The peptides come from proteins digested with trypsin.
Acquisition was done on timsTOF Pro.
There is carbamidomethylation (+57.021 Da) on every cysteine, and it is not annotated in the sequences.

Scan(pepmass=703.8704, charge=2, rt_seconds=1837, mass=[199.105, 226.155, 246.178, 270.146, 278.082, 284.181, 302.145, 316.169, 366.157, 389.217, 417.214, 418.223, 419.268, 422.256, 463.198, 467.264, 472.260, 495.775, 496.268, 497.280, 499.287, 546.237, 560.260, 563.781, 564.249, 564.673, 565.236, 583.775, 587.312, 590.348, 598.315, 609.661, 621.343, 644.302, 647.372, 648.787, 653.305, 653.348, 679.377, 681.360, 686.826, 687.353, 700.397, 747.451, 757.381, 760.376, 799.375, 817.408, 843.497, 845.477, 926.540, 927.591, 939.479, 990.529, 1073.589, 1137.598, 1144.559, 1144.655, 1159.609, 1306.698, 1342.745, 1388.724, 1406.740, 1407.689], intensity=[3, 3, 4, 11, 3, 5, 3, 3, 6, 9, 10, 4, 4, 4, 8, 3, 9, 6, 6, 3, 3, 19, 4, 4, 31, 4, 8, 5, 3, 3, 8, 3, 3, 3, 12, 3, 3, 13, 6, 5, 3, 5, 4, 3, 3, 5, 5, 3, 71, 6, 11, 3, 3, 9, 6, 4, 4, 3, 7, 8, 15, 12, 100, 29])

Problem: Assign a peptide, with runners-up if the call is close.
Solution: TPAFM(ox)PVGTAATVK
Confidence: almost certain

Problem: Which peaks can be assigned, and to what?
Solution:
precursor: 1406.740
y9: 843.497
b5: 564.249
b5-H2O: 546.237
y13++: 653.348
y7: 647.372
b3: 270.146
b4: 417.214
y10: 990.529
a4: 389.217
internal-PAFM(ox): 463.198
y10++: 495.775
b8-H2O: 799.375
b7: 760.376
y11: 1137.598
y2: 246.178
y9++: 422.256
y6: 590.348
b2: 199.105
internal-PAF: 316.169

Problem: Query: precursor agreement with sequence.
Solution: Theory gives m/z 703.8710; the error is then -0.9 ppm.